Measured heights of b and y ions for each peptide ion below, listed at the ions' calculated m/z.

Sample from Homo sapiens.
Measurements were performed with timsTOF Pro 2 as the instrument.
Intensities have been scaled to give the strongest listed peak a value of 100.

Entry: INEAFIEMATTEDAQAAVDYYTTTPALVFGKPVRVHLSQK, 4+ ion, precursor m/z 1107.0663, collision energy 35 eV
> 357.18 / 53 <b3>
> 428.21 / 65 <b4>
> 575.28 / 60 <b5>
> 688.37 / 61 <b6>
> 817.41 / 66 <b7>
> 888.54 / 60 <y16^2>
> 939.06 / 56 <y17^2>
> 948.45 / 54 <b8>
> 989.58 / 100 <y18^2>
> 1019.49 / 70 <b9>
> 1120.53 / 36 <b10>
> 1221.58 / 9 <b11>
> 1260.68 / 43 <y22^2>
> 1345.74 / 48 <y24^2>
> 1350.62 / 75 <b12>

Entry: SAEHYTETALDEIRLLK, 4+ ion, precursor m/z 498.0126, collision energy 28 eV
> 288.12 / 78 <b3>
> 443.77 / 23 <y7^2>
> 500.31 / 62 <y8^2>
> 529.38 / 55 <y4>
> 535.83 / 100 <y9^2>
> 586.36 / 86 <y10^2>
> 588.24 / 61 <b5>
> 642.47 / 46 <y5>
> 689.29 / 66 <b6>
> 851.46 / 75 <y14^2>
> 886.54 / 53 <y7>

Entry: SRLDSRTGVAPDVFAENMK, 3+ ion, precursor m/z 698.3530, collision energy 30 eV
> 278.15 / 24 <y2>
> 392.20 / 100 <y3>
> 472.25 / 67 <b4>
> 521.24 / 66 <y4>
> 751.39 / 79 <b14^2>
> 786.91 / 92 <b15^2>
> 811.40 / 17 <y15^2>
> 838.41 / 56 <y7>
> 851.43 / 85 <b16^2>
> 908.45 / 77 <b17^2>
> 925.46 / 62 <y17^2>
> 1050.49 / 54 <y9>

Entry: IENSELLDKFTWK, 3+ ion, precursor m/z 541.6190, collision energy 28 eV
> 469.26 / 90 <y7^2>
> 573.25 / 35 <b5>
> 581.31 / 43 <y4>
> 590.32 / 71 <y9^2>
> 633.84 / 77 <y10^2>
> 690.86 / 100 <y11^2>
> 709.40 / 52 <y5>
> 755.38 / 70 <y12^2>
> 824.43 / 43 <y6>
> 937.51 / 34 <y7>
> 1050.60 / 7 <y8>